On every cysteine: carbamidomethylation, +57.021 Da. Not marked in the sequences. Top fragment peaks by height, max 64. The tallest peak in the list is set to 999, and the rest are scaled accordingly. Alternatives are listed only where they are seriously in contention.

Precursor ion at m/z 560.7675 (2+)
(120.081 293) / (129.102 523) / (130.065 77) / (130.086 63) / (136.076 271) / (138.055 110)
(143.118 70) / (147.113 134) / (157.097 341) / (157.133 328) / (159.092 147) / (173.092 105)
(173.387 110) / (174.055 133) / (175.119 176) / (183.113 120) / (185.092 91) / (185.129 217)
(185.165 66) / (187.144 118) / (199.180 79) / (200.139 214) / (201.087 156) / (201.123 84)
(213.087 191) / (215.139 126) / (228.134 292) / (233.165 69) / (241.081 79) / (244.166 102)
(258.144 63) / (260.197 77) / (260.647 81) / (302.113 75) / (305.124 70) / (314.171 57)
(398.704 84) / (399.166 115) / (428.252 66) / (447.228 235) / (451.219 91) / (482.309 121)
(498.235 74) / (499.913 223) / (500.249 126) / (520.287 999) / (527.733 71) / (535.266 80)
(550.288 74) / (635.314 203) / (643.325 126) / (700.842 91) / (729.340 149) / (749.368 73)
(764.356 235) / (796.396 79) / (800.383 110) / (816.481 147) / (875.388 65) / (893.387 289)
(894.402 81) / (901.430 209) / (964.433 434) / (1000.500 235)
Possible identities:
#1 [Carbamyl]-LAEEDPTFR: 85%
Mods: carbamylation on the N-terminus
Elemental formula: C48H73N13O18
Backbone bonds with an ion: 6 of 8
Residues the ladder does not order: P6-F8
Ion assignments: 175.12 -> y(1) | 520.29 -> y(4) | 260.65 -> y(4) 2+ | 635.31 -> y(5) | 764.36 -> y(6) | 964.43 -> y(8) | 157.10 -> b(1) | 228.13 -> b(2) | 875.39 -> y(7)-H2O | 129.10 -> a(1) | 200.14 -> a(2) | 173.09 -> AE-CO internal | 185.09 -> DP-CO internal | 201.09 -> AE internal | 213.09 -> DP internal | 120.08 -> immonium F

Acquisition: Peptides were produced with trypsin as the protease. How were the spectra acquired? On Orbitrap Fusion, using HCD.